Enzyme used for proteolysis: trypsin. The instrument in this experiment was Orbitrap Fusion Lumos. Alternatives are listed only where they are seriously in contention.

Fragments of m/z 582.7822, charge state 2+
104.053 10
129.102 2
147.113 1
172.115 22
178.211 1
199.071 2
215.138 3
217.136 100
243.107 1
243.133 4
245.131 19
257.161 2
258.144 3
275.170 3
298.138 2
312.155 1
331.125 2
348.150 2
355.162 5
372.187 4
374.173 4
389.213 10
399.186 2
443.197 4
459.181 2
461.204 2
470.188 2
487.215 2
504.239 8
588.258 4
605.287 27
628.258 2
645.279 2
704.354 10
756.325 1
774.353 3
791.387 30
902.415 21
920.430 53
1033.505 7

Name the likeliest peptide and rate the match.
MIESVTDNQK, confident

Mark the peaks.
m/z 104.05: imm. M
m/z 129.10: y1-H2O
m/z 147.11: y1
m/z 215.14: int. IE-CO
m/z 217.14: a2
m/z 243.11: int. NQ
m/z 243.13: int. IE
m/z 245.13: b2
m/z 257.16: y2-H2O
m/z 258.14: y2-NH3
m/z 275.17: y2
m/z 331.13: int. TDN
m/z 372.19: y3-NH3
m/z 374.17: b3
m/z 389.21: y3
m/z 443.20: b4-H2O
m/z 459.18: int. TDNQ
m/z 461.20: b4
m/z 487.22: y4-NH3
m/z 504.24: y4
m/z 588.26: y5-NH3
m/z 605.29: y5
m/z 704.35: y6
m/z 774.35: y7-NH3
m/z 791.39: y7
m/z 902.42: y8-H2O
m/z 920.43: y8
m/z 1033.51: y9